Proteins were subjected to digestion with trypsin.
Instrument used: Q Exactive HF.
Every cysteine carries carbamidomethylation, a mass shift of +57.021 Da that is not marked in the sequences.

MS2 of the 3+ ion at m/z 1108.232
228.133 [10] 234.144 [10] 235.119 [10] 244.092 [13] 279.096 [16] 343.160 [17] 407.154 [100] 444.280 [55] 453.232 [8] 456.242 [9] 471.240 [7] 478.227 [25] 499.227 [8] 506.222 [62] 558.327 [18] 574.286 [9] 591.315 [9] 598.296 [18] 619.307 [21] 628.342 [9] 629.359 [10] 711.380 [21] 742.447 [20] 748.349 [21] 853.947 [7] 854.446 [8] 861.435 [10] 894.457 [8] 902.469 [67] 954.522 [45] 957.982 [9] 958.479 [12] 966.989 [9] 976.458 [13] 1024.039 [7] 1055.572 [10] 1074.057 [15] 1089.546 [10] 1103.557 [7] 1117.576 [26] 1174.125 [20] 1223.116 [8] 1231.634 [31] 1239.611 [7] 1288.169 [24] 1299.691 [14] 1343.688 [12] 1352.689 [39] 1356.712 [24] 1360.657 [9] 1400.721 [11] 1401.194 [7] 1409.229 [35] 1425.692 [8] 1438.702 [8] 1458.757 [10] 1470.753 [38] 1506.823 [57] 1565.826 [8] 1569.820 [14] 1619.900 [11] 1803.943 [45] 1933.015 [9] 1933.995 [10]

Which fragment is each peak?
internal QV at 228.133 | y2 at 234.144 | internal PH at 235.119 | internal DQ at 244.092 | b2 at 279.096 | internal DQV at 343.160 | b3 at 407.154 | y4 at 444.280 | internal DQVI at 456.242 | internal IELD at 471.240 | a4 at 478.227 | b4 at 506.222 | y5 at 558.327 | a5 at 591.315 | b5 at 619.307 | y6 at 629.359 | y7 at 742.447 | b6 at 748.349 | y16++ at 853.947 | y16++ isotope at 854.446 | b7 at 861.435 | y17++ at 902.469 | y9 at 954.522 | y18-H2O++ at 957.982 | y18-NH3++ at 958.479 | y18++ at 966.989 | b8 at 976.458 | y10 at 1055.572 | y20++ at 1074.057 | b9 at 1089.546 | y21++ at 1117.576 | y22++ at 1174.125 | y23-NH3++ at 1223.116 | y23++ at 1231.634 | y24++ at 1288.169 | y12 at 1299.691 | y25-H2O++ at 1343.688 | y25++ at 1352.689 | y13 at 1356.712 | y26-NH3++ at 1400.721 | y26++ at 1409.229 | y27++ at 1458.757 | y14 at 1470.753 | y15 at 1569.820 | y17 at 1803.943

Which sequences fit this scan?
YDQVIELDLSTLEPHVNGPFTPDLANPISK
Posterior probability: 99%

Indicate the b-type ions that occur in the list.
b2, b3, b4, b5, b6, b7, b8 and b9.

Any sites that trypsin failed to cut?
It has none.

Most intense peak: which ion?
m/z 407.154 represents b3, namely the first 3 residues (YDQ), charge 1+.

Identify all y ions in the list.
y2, y4, y5, y6, y7, y9, y10, y12, y13, y14, y15, y16, y17, y18, y20, y21, y22, y23, y24, y25, y26 and y27.